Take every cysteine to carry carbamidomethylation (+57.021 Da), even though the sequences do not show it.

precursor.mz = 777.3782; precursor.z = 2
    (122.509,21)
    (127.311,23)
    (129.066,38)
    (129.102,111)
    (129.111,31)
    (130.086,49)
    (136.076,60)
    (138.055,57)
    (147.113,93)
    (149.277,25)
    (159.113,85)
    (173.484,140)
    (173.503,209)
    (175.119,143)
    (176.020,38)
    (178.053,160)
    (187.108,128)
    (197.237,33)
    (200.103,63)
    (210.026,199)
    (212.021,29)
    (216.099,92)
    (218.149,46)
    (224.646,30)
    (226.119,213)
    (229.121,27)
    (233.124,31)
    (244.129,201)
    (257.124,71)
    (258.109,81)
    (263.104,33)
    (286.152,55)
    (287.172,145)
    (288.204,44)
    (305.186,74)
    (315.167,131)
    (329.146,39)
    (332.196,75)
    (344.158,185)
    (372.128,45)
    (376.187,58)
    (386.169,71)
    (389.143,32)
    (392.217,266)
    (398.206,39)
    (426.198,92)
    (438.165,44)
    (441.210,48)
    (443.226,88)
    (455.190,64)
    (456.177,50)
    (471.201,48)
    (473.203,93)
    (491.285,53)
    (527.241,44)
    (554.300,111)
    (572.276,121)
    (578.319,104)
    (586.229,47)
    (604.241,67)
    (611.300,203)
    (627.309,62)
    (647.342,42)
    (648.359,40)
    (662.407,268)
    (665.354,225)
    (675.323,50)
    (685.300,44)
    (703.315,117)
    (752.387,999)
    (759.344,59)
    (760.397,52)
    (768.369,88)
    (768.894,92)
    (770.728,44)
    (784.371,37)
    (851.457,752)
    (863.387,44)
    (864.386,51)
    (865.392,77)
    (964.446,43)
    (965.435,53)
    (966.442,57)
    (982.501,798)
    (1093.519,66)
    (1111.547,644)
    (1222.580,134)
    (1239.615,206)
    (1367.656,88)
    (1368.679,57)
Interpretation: VSGAQEMVSSSVSSAK [almost certain]
Monoisotopic mass: 1552.7403 Da; Precursor error: +1.0 ppm; Matched intensity: 69%; Taxon: Mus musculus; Specificity: one end was not made by the enzyme; Order taken from the database: V1-S2
Peaks accounted for:
- 129.066: GA internal
- 129.102: y1-H2O+
- 130.086: y1-NH3+
- 147.113: y1+
- 159.113: a2+
- 187.108: b2+
- 200.103: AQ internal
- 216.099: SGA internal
- 218.149: y2+
- 226.119: b3-H2O+
- 244.129: b3+
- 257.124: GAQ internal
- 258.109: QE internal
- 287.172: y3-H2O+
- 305.186: y3+
- 315.167: b4+
- 329.146: AQE internal
- 344.158: SGAQ internal
- 386.169: GAQE internal
- 392.217: y4+
- 426.198: b5-NH3+
- 443.226: b5+
- 491.285: y5+
- 572.276: b6+
- 578.319: y6+
- 611.300: y12-H2O++
- 647.342: y7-H2O+
- 665.354: y7+
- 675.323: y14-H2O++
- 685.300: b7-H2O+
- 703.315: b7+
- 752.387: y8+
- 768.369: parent-H2O++
- 784.371: b8-H2O+
- 851.457: y9+
- 982.501: y10+
- 1093.519: y11-H2O+
- 1111.547: y11+
- 1222.580: y12-NH3+
- 1239.615: y12+
- 1367.656: y14+

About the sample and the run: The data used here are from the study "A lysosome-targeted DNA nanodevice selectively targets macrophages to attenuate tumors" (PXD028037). This one is from Mus musculus. enzyme=trypsin. Instrument used: Orbitrap Fusion Lumos. Fragmentation used: HCD.